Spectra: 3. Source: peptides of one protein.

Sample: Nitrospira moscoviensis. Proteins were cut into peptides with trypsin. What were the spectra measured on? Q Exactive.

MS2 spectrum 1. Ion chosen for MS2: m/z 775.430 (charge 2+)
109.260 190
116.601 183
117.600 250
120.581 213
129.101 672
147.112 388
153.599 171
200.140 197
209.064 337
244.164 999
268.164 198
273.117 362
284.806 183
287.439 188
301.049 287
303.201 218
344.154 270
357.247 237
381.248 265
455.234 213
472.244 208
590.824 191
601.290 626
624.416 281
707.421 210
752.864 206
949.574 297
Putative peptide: SGQAKEPVEPAVLPK (confidence 99%)
Interpreted peaks:
- y2, 244.164
- y1-H2O, 129.101
- b6, 601.290
- y1, 147.112
- b3, 273.117
- y9, 949.574
- b4, 344.154
- PAVL internal, 381.248
- y3, 357.247
- b5, 472.244
- PAV internal, 268.164
- AK internal, 200.140

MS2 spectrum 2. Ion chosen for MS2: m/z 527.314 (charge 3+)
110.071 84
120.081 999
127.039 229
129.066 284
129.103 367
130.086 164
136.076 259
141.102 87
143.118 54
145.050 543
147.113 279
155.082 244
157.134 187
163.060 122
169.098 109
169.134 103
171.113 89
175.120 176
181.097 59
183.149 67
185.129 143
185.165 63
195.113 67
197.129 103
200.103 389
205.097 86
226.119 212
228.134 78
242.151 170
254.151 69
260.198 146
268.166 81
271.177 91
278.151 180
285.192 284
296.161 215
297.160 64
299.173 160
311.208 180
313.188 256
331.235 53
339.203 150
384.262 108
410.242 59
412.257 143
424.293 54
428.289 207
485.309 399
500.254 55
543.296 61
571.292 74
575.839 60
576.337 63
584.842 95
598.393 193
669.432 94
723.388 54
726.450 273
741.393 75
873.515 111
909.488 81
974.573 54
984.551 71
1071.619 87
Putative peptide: AGAIVPPTFGALGPAIK (confidence 99%)
Interpreted peaks:
- imm F, 120.081
- y5, 485.309
- b3, 200.103
- y1-H2O, 129.103
- a4, 285.192
- b2, 129.066
- y1, 147.113
- y8, 726.450
- b4, 313.188
- GP internal, 155.082
- PPT internal, 296.161
- GPA internal, 226.119
- y4, 428.289
- y6, 598.393
- AI-CO internal, 157.134
- PPT-H2O internal, 278.151
- GAI internal, 242.151
- y1-NH3, 130.086
- GALG internal, 299.173
- ALGP internal, 339.203
- y2, 260.198
- b5, 412.257
- AI internal, 185.129
- y9, 873.515
- PA internal, 169.098
- a5, 384.262
- VP internal, 197.129
- VP-CO internal, 169.134
- y12 2+, 584.842
- y7, 669.432
- LG internal, 171.113
- PA-CO internal, 141.102
- y11, 1071.619
- FG internal, 205.097
- LGP internal, 268.166
- PPTFGA internal, 571.292
- PP internal, 195.113
- y12-H2O 2+ isotope, 576.337
- y12-H2O 2+, 575.839
- PPTFG internal, 500.254
- LG-CO internal, 143.118
- y10, 974.573
- y3, 331.235

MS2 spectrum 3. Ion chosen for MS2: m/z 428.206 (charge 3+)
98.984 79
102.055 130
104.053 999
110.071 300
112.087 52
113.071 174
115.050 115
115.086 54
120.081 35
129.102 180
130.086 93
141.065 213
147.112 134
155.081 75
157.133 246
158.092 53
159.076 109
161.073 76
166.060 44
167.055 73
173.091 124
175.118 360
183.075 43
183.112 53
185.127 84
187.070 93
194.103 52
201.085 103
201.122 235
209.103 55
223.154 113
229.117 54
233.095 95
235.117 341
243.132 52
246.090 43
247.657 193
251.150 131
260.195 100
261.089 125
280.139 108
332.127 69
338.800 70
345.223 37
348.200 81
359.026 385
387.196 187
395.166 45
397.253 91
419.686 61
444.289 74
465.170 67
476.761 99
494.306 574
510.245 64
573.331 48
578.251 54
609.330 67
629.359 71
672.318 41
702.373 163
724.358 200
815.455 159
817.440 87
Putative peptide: GGMEALDDPHIK (confidence 99%)
Interpreted peaks:
- imm M, 104.053
- y4, 494.306
- imm H, 110.071
- y6, 724.358
- y4 2+, 247.657
- y1-H2O, 129.102
- y1, 147.112
- imm E, 102.055
- b2, 115.050
- y2, 260.195
- y1-NH3, 130.086
- y3, 397.253
- PHI internal, 348.200
- MEA internal, 332.127
- DDPH internal, 465.170
- y5, 609.330
- b3, 246.090
Probably co-isolated: ADAAHIEEAVVR/3 at m/z 427.56, with y1 175.118, b2 187.070, y4 444.289, y5 573.331, y6 702.373, y7 815.455

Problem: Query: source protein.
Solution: ATP citrate lyase, alpha subunit (aclA, A0A0K2G940).

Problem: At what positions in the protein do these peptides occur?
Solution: GGMEALDDPHIK (94-105), AGAIVPPTFGALGPAIK (296-312), SGQAKEPVEPAVLPK (321-335).

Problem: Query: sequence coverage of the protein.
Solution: They account for 44 of the protein's 606 residues (7%).